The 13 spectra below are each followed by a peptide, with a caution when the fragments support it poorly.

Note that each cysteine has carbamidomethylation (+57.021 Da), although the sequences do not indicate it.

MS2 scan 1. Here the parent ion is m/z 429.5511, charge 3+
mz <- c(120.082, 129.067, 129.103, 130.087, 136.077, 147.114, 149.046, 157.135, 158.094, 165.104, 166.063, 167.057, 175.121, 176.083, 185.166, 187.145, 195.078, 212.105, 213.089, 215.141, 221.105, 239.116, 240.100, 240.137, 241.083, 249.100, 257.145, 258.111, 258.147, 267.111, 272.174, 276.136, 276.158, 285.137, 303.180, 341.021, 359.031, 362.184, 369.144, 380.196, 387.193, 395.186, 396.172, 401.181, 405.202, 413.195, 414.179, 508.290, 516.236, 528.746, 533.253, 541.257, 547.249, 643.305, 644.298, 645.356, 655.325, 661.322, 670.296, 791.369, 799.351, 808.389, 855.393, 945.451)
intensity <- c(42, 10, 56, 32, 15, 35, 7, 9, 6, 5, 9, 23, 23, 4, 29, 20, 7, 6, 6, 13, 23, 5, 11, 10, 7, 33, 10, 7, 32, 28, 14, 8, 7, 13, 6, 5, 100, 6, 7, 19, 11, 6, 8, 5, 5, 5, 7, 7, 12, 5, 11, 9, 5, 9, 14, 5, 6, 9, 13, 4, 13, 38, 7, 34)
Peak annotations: 120.082 [F immonium] | 129.103 [y1-H2O] | 130.087 [y1-NH3] | 147.114 [y1] | 185.166 [a2] | 240.137 [b4^2] | 258.147 [y2-H2O] | 276.158 [y2] | 362.184 [internal LEH-H2O] | 380.196 [internal LEH] | 387.193 [y3-H2O] | 396.172 [internal EHF-H2O] | 405.202 [y3] | 413.195 [internal HFQ] | 414.179 [internal EHF] | 516.236 [y4-NH3] | 528.746 [y8-H2O^2] | 541.257 [internal HFQQ] | 643.305 [y5-H2O] | 644.298 [y5-NH3] | 661.322 [y5] | 791.369 [y6-NH3] | 808.389 [y6] | 945.451 [y7]
Proposed peptide: VLEHFQQEEK
P(correct): 0.99
Modified residues: none | Cleavages seen: 6 of 9 | Species: Homo sapiens | Measured neutral mass: 1285.631 Da

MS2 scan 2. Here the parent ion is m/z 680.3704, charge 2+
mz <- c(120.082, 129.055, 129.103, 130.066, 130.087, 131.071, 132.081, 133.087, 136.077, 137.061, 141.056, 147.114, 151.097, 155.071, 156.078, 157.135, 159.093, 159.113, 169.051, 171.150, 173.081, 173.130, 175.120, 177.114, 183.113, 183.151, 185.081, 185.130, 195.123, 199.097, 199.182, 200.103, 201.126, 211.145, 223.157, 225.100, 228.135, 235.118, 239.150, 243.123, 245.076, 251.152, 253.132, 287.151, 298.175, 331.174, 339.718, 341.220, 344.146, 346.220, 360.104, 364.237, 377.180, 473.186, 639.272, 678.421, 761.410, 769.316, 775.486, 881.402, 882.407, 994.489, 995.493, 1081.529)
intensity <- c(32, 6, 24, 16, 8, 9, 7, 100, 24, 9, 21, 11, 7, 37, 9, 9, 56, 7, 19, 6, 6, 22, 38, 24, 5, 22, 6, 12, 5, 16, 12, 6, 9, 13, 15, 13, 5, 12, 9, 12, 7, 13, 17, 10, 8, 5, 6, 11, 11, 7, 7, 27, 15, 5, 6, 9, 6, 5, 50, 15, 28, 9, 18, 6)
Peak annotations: 120.082 [F immonium] | 175.120 [y1] | 199.182 [a2] | 346.220 [b3-H2O] | 364.237 [b3] | 377.180 [y3] | 639.272 [y5] | 881.402 [y7] | 882.407 [y7+i] | 994.489 [y8] | 995.493 [y8+i]
Proposed peptide: LLHILEFDSDR with an M+2 precursor
P(correct): 0.55
Measured neutral mass: 1358.726 Da (M+2 peak)

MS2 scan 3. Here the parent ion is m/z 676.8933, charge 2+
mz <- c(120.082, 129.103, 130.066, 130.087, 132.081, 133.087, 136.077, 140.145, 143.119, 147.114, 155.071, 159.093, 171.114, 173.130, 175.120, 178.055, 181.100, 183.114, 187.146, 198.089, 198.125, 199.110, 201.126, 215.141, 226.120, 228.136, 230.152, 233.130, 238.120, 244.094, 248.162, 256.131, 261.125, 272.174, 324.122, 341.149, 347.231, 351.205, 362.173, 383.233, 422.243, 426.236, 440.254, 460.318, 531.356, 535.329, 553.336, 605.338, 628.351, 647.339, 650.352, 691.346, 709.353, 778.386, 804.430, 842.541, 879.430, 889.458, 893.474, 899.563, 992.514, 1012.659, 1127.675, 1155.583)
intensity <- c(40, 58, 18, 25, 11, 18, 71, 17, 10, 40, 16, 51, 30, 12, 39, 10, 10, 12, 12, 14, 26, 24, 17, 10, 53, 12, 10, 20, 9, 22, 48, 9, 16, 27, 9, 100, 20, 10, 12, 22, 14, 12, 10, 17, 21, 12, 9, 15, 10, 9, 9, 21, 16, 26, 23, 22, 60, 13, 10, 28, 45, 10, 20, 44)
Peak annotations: 129.103 [y1-H2O] | 130.087 [y1-NH3] | 147.114 [y1] | 198.125 [a2] | 226.120 [b2] | 230.152 [y2-H2O] | 238.120 [internal GPT-H2O] | 248.162 [y2] | 256.131 [internal GPT] | 324.122 [b3-NH3] | 341.149 [b3] | 347.231 [y3] | 383.233 [internal PTIA] | 460.318 [y4] | 531.356 [y5] | 691.346 [b7-H2O] | 709.353 [b7] | 804.430 [b8-H2O] | 842.541 [y8] | 893.474 [b9] | 899.563 [y9] | 1127.675 [y11]
Proposed peptide: PQDLGPTIAIVTK
P(correct): 0.99
Modified residues: none | Cleavages seen: 10 of 12 | Species: Homo sapiens | Measured neutral mass: 1351.772 Da

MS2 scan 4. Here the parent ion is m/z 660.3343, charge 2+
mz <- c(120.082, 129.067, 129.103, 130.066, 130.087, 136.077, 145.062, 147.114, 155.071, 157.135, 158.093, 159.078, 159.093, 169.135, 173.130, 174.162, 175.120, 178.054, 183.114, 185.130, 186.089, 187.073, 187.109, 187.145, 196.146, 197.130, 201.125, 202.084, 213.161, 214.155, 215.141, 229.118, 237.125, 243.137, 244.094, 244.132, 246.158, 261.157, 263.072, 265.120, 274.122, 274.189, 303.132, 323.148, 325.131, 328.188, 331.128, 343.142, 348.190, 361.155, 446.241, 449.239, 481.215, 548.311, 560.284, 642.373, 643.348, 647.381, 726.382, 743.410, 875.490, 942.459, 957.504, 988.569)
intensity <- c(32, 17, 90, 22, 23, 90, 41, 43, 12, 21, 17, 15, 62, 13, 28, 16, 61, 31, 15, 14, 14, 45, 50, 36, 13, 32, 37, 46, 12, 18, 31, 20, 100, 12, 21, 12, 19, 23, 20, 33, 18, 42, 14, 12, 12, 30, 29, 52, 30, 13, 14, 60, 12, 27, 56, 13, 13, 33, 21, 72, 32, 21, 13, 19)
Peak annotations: 158.093 [y1-NH3] | 175.120 [y1] | 187.145 [a2] | 197.130 [b2-H2O] | 215.141 [b2] | 274.189 [y2] | 446.241 [y4] | 726.382 [y7-NH3] | 743.410 [y7] | 957.504 [y9]
Proposed peptide: TLM(ox)DVPTVGDVR with an M+1 precursor
P(correct): 0.90
Modified residues: oxidation on M3 | Cleavages seen: 6 of 11 | Species: Homo sapiens | Measured neutral mass: 1318.654 Da (M+1 peak)

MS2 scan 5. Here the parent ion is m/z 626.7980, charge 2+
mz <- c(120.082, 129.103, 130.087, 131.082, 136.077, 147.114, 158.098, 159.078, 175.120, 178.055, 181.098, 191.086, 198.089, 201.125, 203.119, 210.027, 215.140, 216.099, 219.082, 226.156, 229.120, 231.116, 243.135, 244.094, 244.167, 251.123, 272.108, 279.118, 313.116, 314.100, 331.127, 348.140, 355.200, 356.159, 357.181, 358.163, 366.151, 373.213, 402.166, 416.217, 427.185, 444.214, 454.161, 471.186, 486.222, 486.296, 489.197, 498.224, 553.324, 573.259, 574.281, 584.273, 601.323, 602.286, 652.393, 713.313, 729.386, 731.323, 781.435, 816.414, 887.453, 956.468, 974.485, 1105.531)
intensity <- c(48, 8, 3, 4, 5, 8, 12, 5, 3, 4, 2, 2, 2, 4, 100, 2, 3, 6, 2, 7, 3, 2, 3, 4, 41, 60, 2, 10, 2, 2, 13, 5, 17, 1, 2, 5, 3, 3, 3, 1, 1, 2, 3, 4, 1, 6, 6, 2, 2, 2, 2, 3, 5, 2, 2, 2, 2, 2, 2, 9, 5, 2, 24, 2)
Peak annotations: 120.082 [F immonium] | 129.103 [y1-H2O] | 130.087 [y1-NH3] | 131.082 [internal SA-CO] | 147.114 [y1] | 159.078 [internal SA] | 191.086 [internal MS-CO] | 198.089 [internal SQ-H2O] | 201.125 [internal DL-CO] | 215.140 [internal LE-CO] | 216.099 [internal SQ] | 219.082 [internal MS] | 226.156 [y2-H2O] | 229.120 [internal DL] | 243.135 [internal LE] | 244.094 [internal QD] | 244.167 [y2] | 251.123 [a2] | 279.118 [b2] | 313.116 [internal SQD-H2O] | 331.127 [internal SQD] | 348.140 [b3-H2O] | 355.200 [y3-H2O] | 357.181 [internal QDL] | 358.163 [internal DLE] | 366.151 [b3] | 373.213 [y3] | 402.166 [internal ASQD] | 444.214 [internal SQDL] | 486.222 [internal QDLE] | 486.296 [y4] | 601.323 [y5] | 729.386 [y6] | 816.414 [y7] | 887.453 [y8] | 956.468 [y9-H2O] | 974.485 [y9] | 1105.531 [y10]
Proposed peptide: FMSASQDLEPK
P(correct): 0.99
Modified residues: none | Cleavages seen: 10 of 10 | Species: Homo sapiens | Measured neutral mass: 1251.581 Da

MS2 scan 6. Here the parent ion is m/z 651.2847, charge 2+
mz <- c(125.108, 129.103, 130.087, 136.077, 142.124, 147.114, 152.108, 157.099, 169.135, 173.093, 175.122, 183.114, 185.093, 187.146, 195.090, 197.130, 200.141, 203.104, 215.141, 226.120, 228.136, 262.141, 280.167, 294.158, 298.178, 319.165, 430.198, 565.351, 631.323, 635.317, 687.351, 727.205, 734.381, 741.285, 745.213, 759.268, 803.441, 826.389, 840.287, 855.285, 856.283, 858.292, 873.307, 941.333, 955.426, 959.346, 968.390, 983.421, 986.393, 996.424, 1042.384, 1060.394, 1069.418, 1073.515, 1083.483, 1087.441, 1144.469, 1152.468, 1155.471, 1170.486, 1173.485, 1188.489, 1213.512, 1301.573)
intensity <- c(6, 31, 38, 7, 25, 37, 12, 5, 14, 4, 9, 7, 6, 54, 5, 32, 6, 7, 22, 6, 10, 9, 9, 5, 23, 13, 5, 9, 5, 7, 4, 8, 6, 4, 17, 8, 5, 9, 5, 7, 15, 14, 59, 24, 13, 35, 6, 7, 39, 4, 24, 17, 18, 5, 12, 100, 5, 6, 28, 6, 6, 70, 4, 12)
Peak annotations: 129.103 [y1-H2O] | 130.087 [y1-NH3] | 147.114 [y1] | 185.093 [internal TT-H2O] | 187.146 [a2] | 197.130 [b2-H2O] | 200.141 [internal IN-CO] | 203.104 [internal TT] | 215.141 [b2] | 228.136 [internal IN] | 262.141 [y2] | 298.178 [b3-H2O] | 319.165 [y3] | 430.198 [y4-H2O] | 759.268 [y6] | 856.283 [y7-NH3] | 873.307 [y7] | 955.426 [a8] | 968.390 [y8-H2O] | 983.421 [b8] | 986.393 [y8] | 1087.441 [y9] | 1155.471 [b10] | 1170.486 [y10-H2O] | 1188.489 [y10] | 1301.573 [precursor]
Proposed peptide: LTTINCEEGDK with a sodium ion in place of a proton (+21.982 Da) (unlocalised)
P(correct): 0.90
Species: Homo sapiens | Measured neutral mass: 1300.555 Da

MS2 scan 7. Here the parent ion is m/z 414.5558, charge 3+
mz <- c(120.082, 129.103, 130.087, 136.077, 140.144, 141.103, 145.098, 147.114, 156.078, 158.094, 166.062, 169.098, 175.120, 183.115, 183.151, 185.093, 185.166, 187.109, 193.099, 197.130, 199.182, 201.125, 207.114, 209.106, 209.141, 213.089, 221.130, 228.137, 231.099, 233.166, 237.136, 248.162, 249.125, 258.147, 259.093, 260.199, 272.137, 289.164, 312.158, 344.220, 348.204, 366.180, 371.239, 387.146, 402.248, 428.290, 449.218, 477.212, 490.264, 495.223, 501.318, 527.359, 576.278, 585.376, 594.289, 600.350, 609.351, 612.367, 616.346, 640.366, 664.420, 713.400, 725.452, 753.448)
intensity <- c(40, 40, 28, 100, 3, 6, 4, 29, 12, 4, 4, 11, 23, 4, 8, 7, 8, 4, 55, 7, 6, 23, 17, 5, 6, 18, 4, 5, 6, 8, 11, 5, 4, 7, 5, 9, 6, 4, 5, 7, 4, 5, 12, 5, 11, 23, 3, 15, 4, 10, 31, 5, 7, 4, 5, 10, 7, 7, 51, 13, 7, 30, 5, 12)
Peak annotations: 129.103 [y1-H2O] | 130.087 [y1-NH3] | 136.077 [Y immonium] | 147.114 [y1] | 193.099 [a2] | 260.199 [y2] | 366.180 [internal EVH] | 428.290 [y4] | 495.223 [internal EEVH] | 527.359 [y5] | 664.420 [y6]
Proposed peptide: GYEEVHVPALK
P(correct): 0.85
Modified residues: none | Cleavages seen: 5 of 10 | Measured neutral mass: 1240.646 Da

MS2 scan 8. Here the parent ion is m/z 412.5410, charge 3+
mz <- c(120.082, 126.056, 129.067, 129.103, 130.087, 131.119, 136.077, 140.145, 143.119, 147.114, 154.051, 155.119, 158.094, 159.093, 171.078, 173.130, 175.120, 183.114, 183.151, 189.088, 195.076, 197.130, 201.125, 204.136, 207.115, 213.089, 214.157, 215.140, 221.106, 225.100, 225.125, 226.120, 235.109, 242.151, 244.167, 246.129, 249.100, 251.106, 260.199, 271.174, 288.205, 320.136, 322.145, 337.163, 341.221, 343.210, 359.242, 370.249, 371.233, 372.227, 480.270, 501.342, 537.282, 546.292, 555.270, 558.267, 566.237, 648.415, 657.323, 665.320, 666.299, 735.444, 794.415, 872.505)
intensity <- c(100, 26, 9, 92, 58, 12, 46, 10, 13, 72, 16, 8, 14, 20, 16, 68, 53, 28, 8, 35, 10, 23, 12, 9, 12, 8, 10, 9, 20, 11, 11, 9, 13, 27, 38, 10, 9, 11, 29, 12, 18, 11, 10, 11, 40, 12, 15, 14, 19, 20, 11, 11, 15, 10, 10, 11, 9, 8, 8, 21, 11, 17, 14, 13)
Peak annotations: 120.082 [F immonium] | 129.103 [y1-H2O] | 130.087 [y1-NH3] | 147.114 [y1] | 189.088 [a2] | 260.199 [y2] | 370.249 [y3-H2O] | 371.233 [y3-NH3] | 501.342 [y4] | 648.415 [y5] | 735.444 [y6] | 872.505 [y7]
Proposed peptide: SEM(ox)HSFIQIK
P(correct): 0.99
Modified residues: oxidation on M3 | Cleavages seen: 6 of 9 | Species: Homo sapiens | Measured neutral mass: 1234.601 Da

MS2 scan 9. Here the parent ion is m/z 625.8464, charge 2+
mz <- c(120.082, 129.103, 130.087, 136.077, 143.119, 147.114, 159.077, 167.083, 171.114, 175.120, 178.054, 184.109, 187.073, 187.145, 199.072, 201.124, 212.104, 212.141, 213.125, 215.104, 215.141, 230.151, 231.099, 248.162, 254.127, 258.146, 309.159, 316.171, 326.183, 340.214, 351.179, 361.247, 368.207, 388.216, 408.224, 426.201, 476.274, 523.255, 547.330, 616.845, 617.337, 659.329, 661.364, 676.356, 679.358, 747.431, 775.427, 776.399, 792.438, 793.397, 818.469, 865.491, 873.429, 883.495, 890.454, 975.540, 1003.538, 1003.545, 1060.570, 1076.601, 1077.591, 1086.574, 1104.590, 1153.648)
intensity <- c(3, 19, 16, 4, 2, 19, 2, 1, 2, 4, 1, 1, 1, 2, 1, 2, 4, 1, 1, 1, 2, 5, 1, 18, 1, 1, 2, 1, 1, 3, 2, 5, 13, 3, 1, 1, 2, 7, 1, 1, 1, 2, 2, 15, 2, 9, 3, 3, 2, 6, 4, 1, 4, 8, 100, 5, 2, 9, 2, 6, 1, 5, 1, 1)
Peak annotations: 129.103 [y1-H2O] | 130.087 [y1-NH3] | 147.114 [y1] | 184.109 [a2] | 187.145 [internal LT-CO] | 212.104 [b2] | 215.104 [internal VD] | 215.141 [internal LT] | 230.151 [y2-H2O] | 248.162 [y2] | 309.159 [internal PPN] | 340.214 [a3] | 351.179 [b3-NH3] | 361.247 [y3] | 368.207 [b3] | 388.216 [b7^2] | 408.224 [internal PPNV] | 426.201 [internal PNVD] | 476.274 [y4] | 523.255 [internal PPNVD] | 616.845 [precursor-H2O^2] | 617.337 [precursor-NH3^2] | 659.329 [b6-NH3] | 676.356 [b6] | 747.431 [a7] | 775.427 [b7] | 865.491 [y8-H2O] | 873.429 [b8-NH3] | 883.495 [y8] | 890.454 [b8] | 975.540 [a9] | 1003.538 [b9] | 1086.574 [b10-H2O] | 1104.590 [b10] | 1153.648 [y10]
Proposed peptide: PNRPPNVDLTK
P(correct): 0.99
Modified residues: none | Cleavages seen: 8 of 10 | Species: Homo sapiens | Measured neutral mass: 1249.678 Da

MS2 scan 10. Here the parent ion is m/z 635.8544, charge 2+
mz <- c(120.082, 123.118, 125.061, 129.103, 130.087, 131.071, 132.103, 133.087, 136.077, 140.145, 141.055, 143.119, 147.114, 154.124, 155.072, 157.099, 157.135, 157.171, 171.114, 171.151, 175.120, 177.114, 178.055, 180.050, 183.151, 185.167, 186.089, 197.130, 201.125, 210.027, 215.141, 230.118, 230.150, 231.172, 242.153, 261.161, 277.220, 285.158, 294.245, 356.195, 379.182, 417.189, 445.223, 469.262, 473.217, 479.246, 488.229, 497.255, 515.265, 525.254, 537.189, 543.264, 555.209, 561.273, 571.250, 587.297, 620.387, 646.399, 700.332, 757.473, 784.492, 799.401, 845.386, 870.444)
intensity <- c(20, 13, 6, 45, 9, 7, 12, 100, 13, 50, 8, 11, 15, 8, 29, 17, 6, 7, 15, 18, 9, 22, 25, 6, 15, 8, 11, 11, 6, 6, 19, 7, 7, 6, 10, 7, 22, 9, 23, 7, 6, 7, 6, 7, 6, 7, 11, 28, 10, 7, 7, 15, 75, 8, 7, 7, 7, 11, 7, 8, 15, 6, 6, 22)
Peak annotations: 132.103 [y1] | 143.119 [a2] | 171.114 [b2] | 231.172 [y2] | 285.158 [b3] | 356.195 [b4] | 799.401 [b8] | 870.444 [b9]
Proposed peptide: VANAESLNAIGVL
P(correct): 0.90
Modified residues: none | Cleavages seen: 7 of 12 | Species: Homo sapiens | Measured neutral mass: 1269.694 Da

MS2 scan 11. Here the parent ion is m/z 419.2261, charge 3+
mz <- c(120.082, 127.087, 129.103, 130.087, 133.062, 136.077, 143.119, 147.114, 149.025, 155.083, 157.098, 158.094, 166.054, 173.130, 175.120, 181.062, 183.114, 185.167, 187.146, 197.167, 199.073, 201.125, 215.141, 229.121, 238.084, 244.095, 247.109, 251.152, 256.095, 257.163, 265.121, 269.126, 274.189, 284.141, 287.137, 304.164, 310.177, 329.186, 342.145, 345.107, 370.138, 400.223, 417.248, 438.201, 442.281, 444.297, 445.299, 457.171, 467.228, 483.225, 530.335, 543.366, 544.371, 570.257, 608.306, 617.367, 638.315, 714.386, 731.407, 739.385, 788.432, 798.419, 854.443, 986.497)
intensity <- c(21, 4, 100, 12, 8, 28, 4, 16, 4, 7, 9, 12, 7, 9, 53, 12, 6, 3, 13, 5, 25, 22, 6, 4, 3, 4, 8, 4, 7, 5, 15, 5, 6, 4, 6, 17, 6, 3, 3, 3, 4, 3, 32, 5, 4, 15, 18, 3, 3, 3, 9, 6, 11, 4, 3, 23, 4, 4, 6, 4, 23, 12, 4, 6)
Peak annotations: none made
Proposed peptide: not identified
Measured neutral mass: 1254.656 Da

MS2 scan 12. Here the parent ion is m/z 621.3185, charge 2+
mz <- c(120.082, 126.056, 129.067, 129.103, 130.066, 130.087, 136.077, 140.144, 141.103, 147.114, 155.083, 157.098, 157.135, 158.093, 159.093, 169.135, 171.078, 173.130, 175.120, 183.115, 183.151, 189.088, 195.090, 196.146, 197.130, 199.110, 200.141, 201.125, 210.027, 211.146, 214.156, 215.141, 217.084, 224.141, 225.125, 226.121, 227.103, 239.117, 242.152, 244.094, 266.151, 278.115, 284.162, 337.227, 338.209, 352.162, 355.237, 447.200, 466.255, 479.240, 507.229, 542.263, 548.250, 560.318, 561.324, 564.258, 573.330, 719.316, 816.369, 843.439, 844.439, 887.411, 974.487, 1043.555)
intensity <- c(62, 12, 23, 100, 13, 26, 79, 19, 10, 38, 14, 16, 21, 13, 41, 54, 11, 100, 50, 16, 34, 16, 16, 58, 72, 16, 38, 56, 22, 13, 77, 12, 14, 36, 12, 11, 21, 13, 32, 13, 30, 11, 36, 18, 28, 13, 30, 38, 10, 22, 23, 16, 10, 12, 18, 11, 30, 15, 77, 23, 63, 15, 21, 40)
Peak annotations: 120.082 [F immonium] | 214.156 [a2] | 224.141 [b2-H2O] | 225.125 [b2-NH3] | 226.121 [internal APG] | 242.152 [b2] | 337.227 [b3-H2O] | 338.209 [b3-NH3] | 355.237 [b3] | 447.200 [y4] | 548.250 [y5] | 564.258 [internal PGNTHG] | 719.316 [y7] | 816.369 [y8] | 887.411 [y9]
Proposed peptide: QLLAPGNTHGSF
P(correct): 0.99
Modified residues: none | Cleavages seen: 6 of 11 | Species: Homo sapiens | Measured neutral mass: 1240.622 Da

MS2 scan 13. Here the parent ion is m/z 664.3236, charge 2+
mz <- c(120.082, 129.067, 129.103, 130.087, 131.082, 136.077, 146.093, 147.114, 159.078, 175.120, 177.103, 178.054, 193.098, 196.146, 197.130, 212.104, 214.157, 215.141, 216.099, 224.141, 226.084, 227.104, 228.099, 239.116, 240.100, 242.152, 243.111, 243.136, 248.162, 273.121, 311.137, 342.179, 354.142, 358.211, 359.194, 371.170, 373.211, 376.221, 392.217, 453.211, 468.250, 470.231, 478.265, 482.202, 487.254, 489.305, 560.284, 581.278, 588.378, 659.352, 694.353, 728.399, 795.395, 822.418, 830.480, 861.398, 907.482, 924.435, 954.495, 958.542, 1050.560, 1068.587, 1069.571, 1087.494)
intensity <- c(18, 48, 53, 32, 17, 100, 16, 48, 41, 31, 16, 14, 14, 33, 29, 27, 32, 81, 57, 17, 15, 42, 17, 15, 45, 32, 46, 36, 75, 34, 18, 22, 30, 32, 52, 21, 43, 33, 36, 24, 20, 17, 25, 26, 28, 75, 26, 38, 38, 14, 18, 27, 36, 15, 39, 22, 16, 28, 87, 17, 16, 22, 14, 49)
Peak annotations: 129.103 [y1-H2O] | 130.087 [y1-NH3] | 147.114 [y1] | 216.099 [b2] | 273.121 [b3] | 373.211 [y3] | 453.211 [b5-H2O] | 470.231 [y4-NH3] | 487.254 [y4] | 728.399 [y6] | 954.495 [y8]
Proposed peptide: TNGTPELQNPEK
P(correct): 0.90
Modified residues: none | Cleavages seen: 7 of 11 | Measured neutral mass: 1326.633 Da

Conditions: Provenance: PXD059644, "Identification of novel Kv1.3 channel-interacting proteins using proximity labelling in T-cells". Derived from Homo sapiens. The proteins were cleaved with trypsin. Analysis was carried out on Q Exactive. Processing: isotope clusters collapsed and converted to charge 1; other peaks left as measured.